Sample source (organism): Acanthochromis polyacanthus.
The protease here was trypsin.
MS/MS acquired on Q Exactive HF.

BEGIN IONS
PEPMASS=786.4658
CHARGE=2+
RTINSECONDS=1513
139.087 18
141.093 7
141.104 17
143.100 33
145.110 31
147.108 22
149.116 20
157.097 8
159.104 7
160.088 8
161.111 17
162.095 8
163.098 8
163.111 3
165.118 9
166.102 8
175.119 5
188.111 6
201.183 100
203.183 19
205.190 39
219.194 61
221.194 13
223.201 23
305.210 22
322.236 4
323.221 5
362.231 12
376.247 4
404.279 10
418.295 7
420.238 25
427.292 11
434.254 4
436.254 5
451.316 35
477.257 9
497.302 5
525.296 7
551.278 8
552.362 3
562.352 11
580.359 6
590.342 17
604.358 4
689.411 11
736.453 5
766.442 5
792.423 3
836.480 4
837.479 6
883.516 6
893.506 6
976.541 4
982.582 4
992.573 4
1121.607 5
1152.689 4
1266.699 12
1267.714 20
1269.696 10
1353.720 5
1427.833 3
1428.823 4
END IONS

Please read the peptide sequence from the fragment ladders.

The precursor, m/z 786.4658 with charge state 2+, has neutral mass 1570.917 Da.

y ions read from the C-terminal end; the starting point is water plus a proton (19.018):
y1 451.316: +432.298 = K(+304.21)
y2 580.359: +129.043 = E
y ion 736.453: +156.094 = a mass that would fit R, or G + V
y ion 883.516: +147.063 = F
y ion 982.582: +99.066 = V
y ion 1152.689: +170.107 = a mass that would fit A + V, or G + L/I
Taking the last y ion from MH+ leaves 419.24 = D with the terminal +304.21

b series, read from the N-terminus, beginning at a proton (1.007):
b1 420.238: +419.231 = D with the terminal +304.21
b2 477.257: +57.019 = G
b3 590.342: +113.085 = L/I
b4 689.411: +99.069 = V
b5 836.480: +147.069 = F
b6 893.506: +57.026 = G
b7 992.573: +99.067 = V
b8 1121.607: +129.034 = E
Last b ion to MH+ minus water: 432.31 = K(+304.21)

Peptide matched to the spectrum: [+304.2054]-DGIVFGVEK[+304.2054], computed mass 1570.918 Da. Note that the steps do not separate L from I.

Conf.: high, 99%
Fragment ions:
| m/z | ion |
|---|---|
| 305.210 | intact tag |
| 420.238 | b1 |
| 451.316 | y1 |
| 477.257 | b2 |
| 562.352 | a3 |
| 580.359 | y2 |
| 590.342 | b3 |
| 689.411 | b4 |
| 736.453 | y4 |
| 836.480 | b5 |
| 883.516 | y5 |
| 893.506 | b6 |
| 982.582 | y6 |
| 992.573 | b7 |
| 1121.607 | b8 |
| 1152.689 | y8 |